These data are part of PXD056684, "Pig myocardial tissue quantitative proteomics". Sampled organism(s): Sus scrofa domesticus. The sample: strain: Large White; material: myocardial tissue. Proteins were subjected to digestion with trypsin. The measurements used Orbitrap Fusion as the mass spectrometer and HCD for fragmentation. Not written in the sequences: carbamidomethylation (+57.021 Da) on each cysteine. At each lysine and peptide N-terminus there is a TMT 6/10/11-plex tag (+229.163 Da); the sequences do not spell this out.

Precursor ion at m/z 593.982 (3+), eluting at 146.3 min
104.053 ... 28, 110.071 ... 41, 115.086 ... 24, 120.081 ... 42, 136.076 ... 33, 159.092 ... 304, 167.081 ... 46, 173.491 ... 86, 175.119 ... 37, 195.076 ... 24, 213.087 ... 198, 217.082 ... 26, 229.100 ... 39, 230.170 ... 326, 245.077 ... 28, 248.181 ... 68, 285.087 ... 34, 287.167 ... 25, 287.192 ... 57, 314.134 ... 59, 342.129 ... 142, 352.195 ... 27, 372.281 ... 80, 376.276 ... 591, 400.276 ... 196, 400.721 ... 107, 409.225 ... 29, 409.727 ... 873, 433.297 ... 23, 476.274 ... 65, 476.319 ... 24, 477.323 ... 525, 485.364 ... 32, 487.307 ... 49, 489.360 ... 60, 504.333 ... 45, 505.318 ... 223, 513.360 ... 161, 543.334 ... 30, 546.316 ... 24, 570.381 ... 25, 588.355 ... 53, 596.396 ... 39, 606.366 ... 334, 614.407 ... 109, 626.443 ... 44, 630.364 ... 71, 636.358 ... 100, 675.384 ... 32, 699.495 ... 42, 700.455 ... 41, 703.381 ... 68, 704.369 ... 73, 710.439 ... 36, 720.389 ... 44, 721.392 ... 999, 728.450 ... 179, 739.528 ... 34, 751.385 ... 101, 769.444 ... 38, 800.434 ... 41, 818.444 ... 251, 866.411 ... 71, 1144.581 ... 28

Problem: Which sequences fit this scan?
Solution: GIITNWDDMEK
P(correct): 0.99
Could also be: none

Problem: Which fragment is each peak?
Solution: {"104.05": "immonium M", "159.09": "immonium W", "230.17": "cleaved tag", "287.19": "b1", "372.28": "a2", "376.28": "y1", "400.28": "b2", "485.36": "a3", "487.31": "y2-H2O", "505.32": "y2", "513.36": "b3", "596.40": "b4-H2O", "614.41": "b4", "636.36": "y3", "700.46": "a5", "710.44": "b5-H2O", "728.45": "b5", "751.39": "y4", "866.41": "y5", "1144.58": "b8"}

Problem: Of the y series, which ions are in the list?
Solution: y1, y2, y3, y4 and y5.

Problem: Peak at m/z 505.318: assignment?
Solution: The peak at m/z 505.318 comes from y2, that is, the last 2 residues (EK), charge 1+.

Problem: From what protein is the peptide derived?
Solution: Actin, alpha skeletal muscle (ACTA1, P68137), residues 76 to 86; it is shared, with other genes numbering 18.

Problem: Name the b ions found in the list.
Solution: b1, b2, b3, b4, b5 and b8.